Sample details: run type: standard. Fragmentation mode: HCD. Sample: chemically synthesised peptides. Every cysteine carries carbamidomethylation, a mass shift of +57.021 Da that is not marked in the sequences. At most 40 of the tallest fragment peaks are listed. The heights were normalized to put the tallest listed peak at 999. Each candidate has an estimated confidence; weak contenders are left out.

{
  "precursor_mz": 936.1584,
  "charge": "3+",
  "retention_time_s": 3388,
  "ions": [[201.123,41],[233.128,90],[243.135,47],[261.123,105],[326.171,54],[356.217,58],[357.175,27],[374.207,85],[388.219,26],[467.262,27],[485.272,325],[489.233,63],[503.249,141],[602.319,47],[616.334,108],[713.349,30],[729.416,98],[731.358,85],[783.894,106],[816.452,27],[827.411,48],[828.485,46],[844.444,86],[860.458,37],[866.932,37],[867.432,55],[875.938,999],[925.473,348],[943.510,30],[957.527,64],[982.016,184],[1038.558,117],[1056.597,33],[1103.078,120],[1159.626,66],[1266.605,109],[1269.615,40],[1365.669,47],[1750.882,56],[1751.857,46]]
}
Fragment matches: a2 (201.123), int. PY-CO (233.128), int. LE (243.135), int. PY (261.123), b3 (326.171), int. LEL (356.217), int. LPY (374.207), y4 (388.219), y5-H2O (467.262), y5 (485.272), b4 (489.233), int. PYLE (503.249), b5 (602.319), int. PYLEL (616.334), b6-H2O (713.349), int. PYLELL (729.416), b6 (731.358), y14^2 (783.894), a7 (816.452), y15^2 (827.411), b7 (844.444), y16-H2O^2 (866.932), y16-NH3^2 (867.432), y16^2 (875.938), y17^2 (925.473), b8 (957.527), y18^2 (982.016), y19^2 (1038.558), b9 (1056.597), y20^2 (1103.078), y21^2 (1159.626), y11 (1269.615), y12-NH3 (1365.669), y16 (1750.882)
Ranked matches:
- DLPYLELLVPSPSLPRGCWQPPGSK (99%)
Mods: only the fixed ones
Chemical formula: C129H200N32O36S
Theoretical neutral mass: 2805.4524 Da
Bond coverage: 12 of 24